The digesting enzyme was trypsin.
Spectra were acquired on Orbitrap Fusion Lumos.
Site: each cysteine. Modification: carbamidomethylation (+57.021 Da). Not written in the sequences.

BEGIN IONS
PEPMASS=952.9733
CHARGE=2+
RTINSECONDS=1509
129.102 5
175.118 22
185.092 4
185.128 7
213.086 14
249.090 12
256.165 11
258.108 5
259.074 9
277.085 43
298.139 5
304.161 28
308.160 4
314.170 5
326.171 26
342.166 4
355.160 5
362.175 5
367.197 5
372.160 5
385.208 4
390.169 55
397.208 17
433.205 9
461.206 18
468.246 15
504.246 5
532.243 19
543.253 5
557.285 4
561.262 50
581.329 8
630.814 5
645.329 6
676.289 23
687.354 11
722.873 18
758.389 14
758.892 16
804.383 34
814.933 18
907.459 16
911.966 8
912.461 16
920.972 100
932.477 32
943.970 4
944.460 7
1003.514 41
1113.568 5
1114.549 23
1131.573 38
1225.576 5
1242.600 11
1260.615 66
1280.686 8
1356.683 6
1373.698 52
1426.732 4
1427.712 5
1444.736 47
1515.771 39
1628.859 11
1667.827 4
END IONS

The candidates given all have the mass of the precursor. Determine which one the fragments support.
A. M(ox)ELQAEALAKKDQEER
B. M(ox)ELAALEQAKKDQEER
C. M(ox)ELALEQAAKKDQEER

Answer: B
Series b and y, matched ions: 14 for A, 24 for B and 17 for C.

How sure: high
Fragment ions: {"175.118": "y(1)", "185.128": "LA internal", "213.086": "b(2)-CH4SO", "249.090": "a(2)", "256.165": "LAA internal", "258.108": "EQ internal", "259.074": "b(2)-H2O", "277.085": "b(2)", "304.161": "y(2)", "314.170": "ELA internal", "326.171": "b(3)-CH4SO", "362.175": "a(3)", "372.160": "b(3)-H2O", "385.208": "ELAA internal", "390.169": "b(3)", "397.208": "b(4)-CH4SO", "433.205": "y(3)", "461.206": "b(4)", "468.246": "b(5)-CH4SO", "504.246": "a(5)", "532.243": "b(5)", "543.253": "y(4)-H2O", "557.285": "y(9)-H2O++", "561.262": "y(4)", "581.329": "b(6)-CH4SO", "630.814": "y(10)++", "645.329": "b(6)", "676.289": "y(5)", "687.354": "y(11)++", "722.873": "y(12)++", "758.389": "y(13)++", "758.892": "y(13)++ M+1", "804.383": "y(6)", "814.933": "y(14)++", "920.972": "prec-CH4SO++", "932.477": "y(7)", "943.970": "prec-H2O++", "944.460": "prec-NH3++", "1003.514": "y(8)", "1113.568": "y(9)-H2O", "1114.549": "y(9)-NH3", "1131.573": "y(9)", "1242.600": "y(10)-H2O", "1260.615": "y(10)", "1280.686": "b(12)-CH4SO", "1356.683": "y(11)-NH3", "1373.698": "y(11)", "1426.732": "y(12)-H2O", "1427.712": "y(12)-NH3", "1444.736": "y(12)", "1515.771": "y(13)", "1628.859": "y(14)"}